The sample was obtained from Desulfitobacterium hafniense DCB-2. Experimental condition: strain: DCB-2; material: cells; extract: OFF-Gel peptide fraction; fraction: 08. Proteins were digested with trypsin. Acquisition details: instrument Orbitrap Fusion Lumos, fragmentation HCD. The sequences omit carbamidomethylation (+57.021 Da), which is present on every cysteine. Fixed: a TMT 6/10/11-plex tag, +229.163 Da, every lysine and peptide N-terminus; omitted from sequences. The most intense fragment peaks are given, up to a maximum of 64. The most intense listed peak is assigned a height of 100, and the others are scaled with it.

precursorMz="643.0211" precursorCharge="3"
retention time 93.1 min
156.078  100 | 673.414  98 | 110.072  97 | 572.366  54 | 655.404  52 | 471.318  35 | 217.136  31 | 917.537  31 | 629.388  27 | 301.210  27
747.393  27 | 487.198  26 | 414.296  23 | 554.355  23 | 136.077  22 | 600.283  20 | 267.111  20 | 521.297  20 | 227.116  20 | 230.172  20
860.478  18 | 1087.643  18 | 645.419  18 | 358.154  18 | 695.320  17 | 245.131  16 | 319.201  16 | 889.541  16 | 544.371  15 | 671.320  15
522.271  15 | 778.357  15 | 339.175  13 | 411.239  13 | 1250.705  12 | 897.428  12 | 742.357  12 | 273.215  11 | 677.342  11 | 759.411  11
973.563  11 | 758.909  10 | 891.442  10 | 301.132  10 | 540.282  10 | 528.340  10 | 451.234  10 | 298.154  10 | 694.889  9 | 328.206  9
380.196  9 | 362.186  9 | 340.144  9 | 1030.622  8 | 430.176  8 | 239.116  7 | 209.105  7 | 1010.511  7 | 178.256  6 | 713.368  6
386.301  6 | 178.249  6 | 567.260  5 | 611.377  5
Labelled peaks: 110.072 immonium H, 136.077 immonium Y, 156.078 y1, 209.105 y2-H2O, 217.136 PF-CO internal, 227.116 y2, 230.172 intact tag, 239.116 HE-CO internal, 245.131 PF internal, 267.111 HE internal, 273.215 a1, 298.154 y3, 301.132 YH internal, 301.210 b1, 339.175 y6(2+), 358.154 GYH internal, 362.186 HEL-H2O internal, 380.196 HEL internal, 386.301 a2, 411.239 y4, 414.296 b2, 430.176 YHE internal, 451.234 HELA internal, 471.318 b3, 487.198 GYHE internal, 522.271 y5-H2O, 540.282 y5, 544.371 a4, 554.355 b4-H2O, 572.366 b4, 645.419 a5, 655.404 b5-H2O, 673.414 b5, 677.342 y6, 758.909 b12(2+), 759.411 b12(2+) isotope, 889.541 a7, 897.428 y8, 917.537 b7, 1010.511 y9, 1030.622 b8, 1087.643 b9, 1250.705 b10
Best candidate: ALGTTPFLGYHELAAH
Probability: 0.99
Modified residues: only the fixed ones; Molecular formula: C87[13C]4H136N21[15N]O24; Mass error: +11.0 ppm; Intensity explained: 78%; Observed mass: 1926.041 Da; Termini: one end was not made by the enzyme; Order not shown by the fragments: P6-F7